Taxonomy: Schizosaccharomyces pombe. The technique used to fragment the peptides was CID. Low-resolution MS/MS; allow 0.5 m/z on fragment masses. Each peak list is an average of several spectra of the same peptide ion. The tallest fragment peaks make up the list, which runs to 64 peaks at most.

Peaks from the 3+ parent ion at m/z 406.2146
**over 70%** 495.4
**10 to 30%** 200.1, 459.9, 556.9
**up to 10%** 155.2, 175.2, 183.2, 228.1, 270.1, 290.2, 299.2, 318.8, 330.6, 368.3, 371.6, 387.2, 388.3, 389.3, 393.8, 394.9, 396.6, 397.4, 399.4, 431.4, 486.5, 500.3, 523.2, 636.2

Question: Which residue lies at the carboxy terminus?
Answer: Arginine, symbol R.

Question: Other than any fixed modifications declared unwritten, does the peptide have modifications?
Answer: No, none.

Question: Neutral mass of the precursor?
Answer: 1215.622 Da = 3 × (m/z − 1.00728).

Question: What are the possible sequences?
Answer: NIAGHNQHAVR
Conf.: confident, 99%

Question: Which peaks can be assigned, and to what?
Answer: 431.4 is y7(2+), 459.9 is y8(2+), 495.4 is y9(2+), 228.1 is b2, 200.1 is a2

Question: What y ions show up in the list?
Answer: y7, y8 and y9.

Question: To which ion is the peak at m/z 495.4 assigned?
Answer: m/z 495.4 is labelled y9(2+), which refers to the last 9 residues (AGHNQHAVR), charge 2+.

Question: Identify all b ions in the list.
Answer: b2.